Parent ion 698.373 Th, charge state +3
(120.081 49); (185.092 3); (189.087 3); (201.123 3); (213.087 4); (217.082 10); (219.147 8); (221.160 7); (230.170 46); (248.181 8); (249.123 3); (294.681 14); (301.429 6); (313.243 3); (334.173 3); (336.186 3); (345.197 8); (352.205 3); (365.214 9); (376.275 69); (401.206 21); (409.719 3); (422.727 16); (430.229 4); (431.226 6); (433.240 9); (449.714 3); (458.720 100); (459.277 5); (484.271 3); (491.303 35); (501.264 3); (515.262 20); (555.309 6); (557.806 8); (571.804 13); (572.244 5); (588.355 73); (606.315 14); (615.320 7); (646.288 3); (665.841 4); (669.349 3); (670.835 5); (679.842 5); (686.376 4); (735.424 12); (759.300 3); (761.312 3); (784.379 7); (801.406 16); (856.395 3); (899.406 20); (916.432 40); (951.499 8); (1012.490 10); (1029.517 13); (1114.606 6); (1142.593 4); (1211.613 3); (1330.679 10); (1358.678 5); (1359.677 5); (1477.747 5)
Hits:
#1 [+229.1629]-DRANDDLLSEFPDK[+229.1629] (very high)
PTMs: a TMT 6/10/11-plex tag on the N-terminus and a TMT 6/10/11-plex tag on K14
Elemental formula: C85[13C]8H147N21[15N]2O31
Calculated mass: 2092.0842 Da
Bonds covered: 11 of 13
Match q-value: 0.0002
Protein: Disks large homolog 4 (Dlg4, Q62108)
Position in protein: 545-558
Protein's organism: Mus musculus
Measured neutral mass: 2092.097 Da
Stretches of unproven order: R2-N4
What each peak is: 376.275: y1, 491.303: y2, 588.355: y3, 294.681: y3^2, 735.424: y4, 951.499: y6, 345.197: b1, 686.376: b4, 801.406: b5, 401.206: b5^2, 916.432: b6, 458.720: b6^2, 1029.517: b7, 515.262: b7^2, 1142.593: b8, 571.804: b8^2, 615.320: b9^2, 1358.678: b10, 679.842: b10^2, 484.271: b2-NH3, 555.309: b3-NH3, 669.349: b4-NH3, 784.379: b5-NH3, 899.406: b6-NH3, 449.714: b6-H2O^2, 1012.490: b7-NH3, 1211.613: b9-H2O, 606.315: b9-H2O^2, 670.835: b10-H2O^2, 1114.606: a8, 1330.679: a10, 185.092: int(PD-CO), 189.087: int(SE-CO), 201.123: int(LS), 213.087: int(PD), 217.082: int(SE), 120.081: immonium F, 230.170: tag ion, 1359.677: b10 13C

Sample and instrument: Source organism: Mus musculus. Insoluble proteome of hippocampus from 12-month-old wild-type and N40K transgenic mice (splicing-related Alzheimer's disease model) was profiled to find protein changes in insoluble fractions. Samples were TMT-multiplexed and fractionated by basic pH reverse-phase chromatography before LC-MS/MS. The digest was prepared with trypsin. Acquired on Q Exactive HF with HCD.